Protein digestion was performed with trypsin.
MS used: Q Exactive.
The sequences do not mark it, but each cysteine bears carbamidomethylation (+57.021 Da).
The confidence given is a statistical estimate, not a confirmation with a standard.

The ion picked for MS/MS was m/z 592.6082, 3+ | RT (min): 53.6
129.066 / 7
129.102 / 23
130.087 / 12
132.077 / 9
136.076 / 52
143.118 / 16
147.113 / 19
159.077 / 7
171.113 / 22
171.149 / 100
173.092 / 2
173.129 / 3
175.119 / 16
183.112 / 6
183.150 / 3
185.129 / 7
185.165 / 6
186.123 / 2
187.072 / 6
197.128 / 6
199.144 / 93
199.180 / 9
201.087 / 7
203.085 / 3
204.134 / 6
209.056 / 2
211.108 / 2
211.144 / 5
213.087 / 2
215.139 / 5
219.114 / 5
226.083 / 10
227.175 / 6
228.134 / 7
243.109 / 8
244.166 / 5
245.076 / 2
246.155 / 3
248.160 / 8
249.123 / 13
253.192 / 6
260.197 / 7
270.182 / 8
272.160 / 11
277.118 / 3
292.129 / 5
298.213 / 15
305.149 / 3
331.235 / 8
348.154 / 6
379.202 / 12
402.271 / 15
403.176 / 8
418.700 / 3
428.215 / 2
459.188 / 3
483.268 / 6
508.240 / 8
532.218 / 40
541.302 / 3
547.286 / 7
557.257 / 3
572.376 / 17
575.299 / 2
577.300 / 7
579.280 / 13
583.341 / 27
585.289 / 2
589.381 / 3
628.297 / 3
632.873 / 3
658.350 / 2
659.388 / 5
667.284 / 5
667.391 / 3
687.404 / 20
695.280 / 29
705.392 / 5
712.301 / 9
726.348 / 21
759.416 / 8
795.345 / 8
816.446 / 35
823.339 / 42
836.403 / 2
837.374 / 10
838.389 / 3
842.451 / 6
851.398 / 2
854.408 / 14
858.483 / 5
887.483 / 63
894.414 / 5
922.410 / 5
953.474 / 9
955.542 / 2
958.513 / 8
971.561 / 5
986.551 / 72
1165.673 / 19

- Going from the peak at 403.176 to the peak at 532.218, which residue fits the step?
  Taking the difference yields 129.042, in agreement with glutamate (E), residue mass 129.043.

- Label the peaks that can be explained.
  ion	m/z
y1	147.113
y2	248.160
y3	379.202
y4	508.240
y5	579.280
y6	726.348
y7	854.408
y8	953.474
b3	403.176
b4	532.218
b5	695.280
b6	823.339
b7	922.410
y1-H2O	129.102
y1-NH3	130.087
y7-H2O	836.403
y7-NH3	837.374
y7-H2O++	418.700
a5	667.284
a6	795.345
a7	894.414
internal FAE	348.154
imm Y	136.076

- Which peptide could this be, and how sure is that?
  1) RMDEYQVQFAEMTK (secure)
Apparently also in the isolation window: NQSALVPILHKPFEGK (3+), giving y2 204.134, b2 243.109, y5 577.300, y6 705.392, y7 842.451, y8 955.542, y10 1165.673